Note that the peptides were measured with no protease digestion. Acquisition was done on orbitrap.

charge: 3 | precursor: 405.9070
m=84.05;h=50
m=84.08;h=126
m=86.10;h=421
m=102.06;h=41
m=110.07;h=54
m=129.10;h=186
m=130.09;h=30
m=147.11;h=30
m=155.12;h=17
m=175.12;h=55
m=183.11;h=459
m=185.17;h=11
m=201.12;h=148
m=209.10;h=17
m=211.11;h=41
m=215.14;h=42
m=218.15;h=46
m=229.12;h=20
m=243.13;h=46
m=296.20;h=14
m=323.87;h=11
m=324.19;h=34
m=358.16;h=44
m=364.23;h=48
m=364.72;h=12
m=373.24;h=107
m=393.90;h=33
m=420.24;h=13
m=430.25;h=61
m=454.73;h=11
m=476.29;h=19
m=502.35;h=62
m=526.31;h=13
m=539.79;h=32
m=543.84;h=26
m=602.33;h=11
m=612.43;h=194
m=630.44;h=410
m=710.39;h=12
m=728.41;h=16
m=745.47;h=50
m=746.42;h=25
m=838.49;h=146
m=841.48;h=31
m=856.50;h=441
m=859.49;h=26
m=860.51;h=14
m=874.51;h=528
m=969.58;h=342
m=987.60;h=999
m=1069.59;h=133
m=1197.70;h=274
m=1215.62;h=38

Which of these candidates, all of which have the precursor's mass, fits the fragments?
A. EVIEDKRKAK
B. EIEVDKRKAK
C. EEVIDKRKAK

A, peptide EVIEDKRKAK. Per candidate, the matched b and y ions number 11 for A, 9 for B and 9 for C.

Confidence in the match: secure
Fragment ions: y1 147.11; y2 218.15; y4 502.35; y5 630.44; y6 745.47; y6 2+ 373.24; y7 874.51; y8 987.60; y9 2+ 543.84; b2 229.12; b9 1069.59; y1-H2O 129.10; y1-NH3 130.09; y6-H2O 2+ 364.23; y7-H2O 856.50; y8-H2O 969.58; b2-H2O 211.11; b3-H2O 324.19; a1 102.06; a2 201.12; internal IE-CO 215.14; internal IE 243.13; internal IED 358.16; immonium E-H2O 84.05; immonium K-NH3 84.08; immonium L/I 86.10